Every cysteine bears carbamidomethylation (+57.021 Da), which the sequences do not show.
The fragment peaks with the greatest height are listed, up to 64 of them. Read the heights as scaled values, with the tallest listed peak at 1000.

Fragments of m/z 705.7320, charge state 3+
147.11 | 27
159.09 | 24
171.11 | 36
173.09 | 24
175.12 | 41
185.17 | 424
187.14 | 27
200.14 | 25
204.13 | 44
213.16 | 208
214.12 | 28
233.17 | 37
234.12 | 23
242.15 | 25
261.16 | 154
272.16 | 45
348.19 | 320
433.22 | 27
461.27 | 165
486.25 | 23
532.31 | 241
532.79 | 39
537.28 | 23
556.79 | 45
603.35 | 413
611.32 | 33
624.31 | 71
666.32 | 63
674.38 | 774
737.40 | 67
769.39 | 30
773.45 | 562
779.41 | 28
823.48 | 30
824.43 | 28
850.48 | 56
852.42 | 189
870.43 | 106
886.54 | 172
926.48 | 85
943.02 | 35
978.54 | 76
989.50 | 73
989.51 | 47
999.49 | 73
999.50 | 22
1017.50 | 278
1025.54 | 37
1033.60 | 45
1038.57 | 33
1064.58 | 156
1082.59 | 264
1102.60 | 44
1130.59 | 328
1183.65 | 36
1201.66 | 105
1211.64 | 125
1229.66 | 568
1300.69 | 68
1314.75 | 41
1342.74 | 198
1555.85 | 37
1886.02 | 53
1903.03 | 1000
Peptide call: VLPDRIETGTFLVAAAISGGK, high
Mods: none; Calculated monoisotopic mass: 2114.1736 Da; Precursor error: +0.3 ppm; Explained intensity: 74%; Cleavages seen: 13 of 20; Observed mass: 2114.174 Da; Residues the ladder does not order: V1-L2, P3-E7, T8-T10
Fragment assignments: y1 at 147.11; y2 at 204.13; y3 at 261.16; y4 at 348.19; y5 at 461.27; y6 at 532.31; y7 at 603.35; y8 at 674.38; y9 at 773.45; y10 at 886.54; y11 at 1033.60; y19 at 1903.03; b2 at 213.16; b7 at 823.48; b10 at 1082.59; b11 at 1229.66; b12 at 1342.74; y19-NH3 at 1886.02; y19-H2O++ at 943.02; b10-H2O at 1064.58; b10-H2O++ at 532.79; b11-H2O at 1211.64; a2 at 185.17; a11 at 1201.66; a12 at 1314.75; internal-VA at 171.11; internal-AAA at 214.12; internal-VAA at 242.15; internal-AIS at 272.16; internal-PDRIE at 611.32

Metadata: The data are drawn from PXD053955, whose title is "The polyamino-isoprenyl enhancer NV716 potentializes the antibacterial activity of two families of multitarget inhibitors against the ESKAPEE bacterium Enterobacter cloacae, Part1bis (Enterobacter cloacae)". This one is from Enterobacter cloacae. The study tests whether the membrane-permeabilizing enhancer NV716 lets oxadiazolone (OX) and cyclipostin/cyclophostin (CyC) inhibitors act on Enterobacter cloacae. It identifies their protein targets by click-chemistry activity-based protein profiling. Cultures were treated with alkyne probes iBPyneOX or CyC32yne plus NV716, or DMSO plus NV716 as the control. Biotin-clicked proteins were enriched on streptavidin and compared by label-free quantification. Recorded for this sample: strain: ATCC 23355; material: cell lysate; extract: streptavidin enrichment of click-labelled proteins. Digest: trypsin. Instrument of acquisition: Q Exactive Plus. Processing: isotope clusters collapsed and converted to charge 1; other peaks left as measured.